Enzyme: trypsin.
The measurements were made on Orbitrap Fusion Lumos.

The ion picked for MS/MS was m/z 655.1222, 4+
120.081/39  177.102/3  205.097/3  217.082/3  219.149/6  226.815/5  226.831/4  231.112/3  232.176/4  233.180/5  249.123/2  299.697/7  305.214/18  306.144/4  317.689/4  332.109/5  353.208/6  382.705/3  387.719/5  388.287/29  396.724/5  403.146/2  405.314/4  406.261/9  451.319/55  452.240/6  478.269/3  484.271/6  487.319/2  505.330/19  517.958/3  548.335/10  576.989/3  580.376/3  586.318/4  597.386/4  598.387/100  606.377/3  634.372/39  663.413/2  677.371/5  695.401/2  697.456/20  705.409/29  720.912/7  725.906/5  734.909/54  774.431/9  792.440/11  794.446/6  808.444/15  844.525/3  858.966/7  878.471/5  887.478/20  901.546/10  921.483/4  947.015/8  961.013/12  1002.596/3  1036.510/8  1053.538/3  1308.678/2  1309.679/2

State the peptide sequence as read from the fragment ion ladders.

Precursor m/z 655.1222, charge 4+, neutral mass 2616.460 Da.

y series | from C-terminus | start H2O + H+ (19.018):
y1 451.319: +432.301 = K(+304.21)
y2 598.387: +147.068 = F
y3 697.456: +99.069 = V
y4 844.525: +147.069 = F
y5 901.546: +57.021 = G
y6 1002.596: +101.050 = T
From the final y ion to the whole peptide (MH+): 1614.87 = a gap of unknown composition

In the b series, reading runs from the N-terminus and begins at a proton (1.007):
b1 406.261: +405.254 = T with the terminal +304.21
b2 505.330: +99.069 = V
b3 634.372: +129.042 = E
b4 705.409: +71.037 = A
b5 792.440: +87.031 = S
b6 921.483: +129.043 = E
b7 1036.510: +115.027 = D

Across the two ladders, b 1036.510 to the complement of y 1002.596: 579.37 = possibly F + K(+304.21)

From these steps alone: [TMTpro]-TVEASED(579.37 Da)TGFVFK[TMTpro].

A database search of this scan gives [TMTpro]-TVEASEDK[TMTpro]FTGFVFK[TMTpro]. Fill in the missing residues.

K[TMTpro]F accounts for the 579.37 gap (calc. 579.371).
Total: 2616.462 Da calculated, 2616.460 Da from the precursor.

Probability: 99%
Ion assignments: 120.081 = F immonium | 177.102 = internal GF-CO | 205.097 = internal GF | 217.082 = internal SE | 231.112 = internal FT-H2O | 249.123 = internal FT | 299.697 = y2++ | 305.214 = whole tag | 306.144 = internal FTG | 332.109 = internal SED | 403.146 = internal ASED | 406.261 = b1 | 451.319 = y1 | 487.319 = b2-H2O | 505.330 = b2 | 548.335 = internal DK[TMTpro] | 580.376 = y2-H2O | 598.387 = y2 | 606.377 = a3 | 634.372 = b3 | 695.401 = internal DK[TMTpro]F | 697.456 = y3 | 705.409 = b4 | 725.906 = b8-H2O++ | 734.909 = b8++ | 774.431 = b5-H2O | 792.440 = b5 | 808.444 = b9++ | 844.525 = y4 | 858.966 = b10++ | 878.471 = b11-H2O++ | 887.478 = b11++ | 901.546 = y5 | 921.483 = b6 | 961.013 = b12++ | 1002.596 = y6 | 1036.510 = b7